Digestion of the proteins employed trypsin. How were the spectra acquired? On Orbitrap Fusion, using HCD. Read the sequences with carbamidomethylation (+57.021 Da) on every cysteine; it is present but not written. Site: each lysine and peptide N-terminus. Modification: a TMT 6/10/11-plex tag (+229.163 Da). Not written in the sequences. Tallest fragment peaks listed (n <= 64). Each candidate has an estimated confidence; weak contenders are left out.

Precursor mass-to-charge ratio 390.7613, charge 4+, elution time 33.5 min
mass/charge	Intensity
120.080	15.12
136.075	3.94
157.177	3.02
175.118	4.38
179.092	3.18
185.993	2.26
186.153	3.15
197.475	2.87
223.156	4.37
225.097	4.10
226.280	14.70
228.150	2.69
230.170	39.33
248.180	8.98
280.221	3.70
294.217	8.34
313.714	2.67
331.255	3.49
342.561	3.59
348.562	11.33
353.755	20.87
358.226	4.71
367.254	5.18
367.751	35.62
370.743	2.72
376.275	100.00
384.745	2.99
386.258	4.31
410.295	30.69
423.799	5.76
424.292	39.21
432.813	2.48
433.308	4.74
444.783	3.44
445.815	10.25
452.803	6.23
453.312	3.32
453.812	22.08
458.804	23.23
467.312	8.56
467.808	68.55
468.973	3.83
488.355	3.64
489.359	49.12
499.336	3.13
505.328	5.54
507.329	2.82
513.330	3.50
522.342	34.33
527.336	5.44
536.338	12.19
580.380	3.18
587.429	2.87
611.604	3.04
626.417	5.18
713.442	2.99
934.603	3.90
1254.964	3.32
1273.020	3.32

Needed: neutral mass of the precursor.
Neutral mass = 4 × (m/z − 1.00728) = 1559.016 Da.

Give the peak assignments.
120.080 → imm. F
225.097 → int(SH)
230.170 → whole tag
294.217 → b1++
313.714 → y3++
367.751 → b2++
376.275 → y1
386.258 → p-H2O++++
424.292 → b3++
458.804 → b4-H2O++
467.808 → b4++
489.359 → y2
527.336 → b5-H2O++
536.338 → b5++
587.429 → b1
626.417 → y3
713.442 → y4
934.603 → b4

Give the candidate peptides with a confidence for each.
#1 KFISHIK: very high, 99%

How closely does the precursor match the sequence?
The theoretical m/z is 390.7615, which gives an error of -0.4 ppm.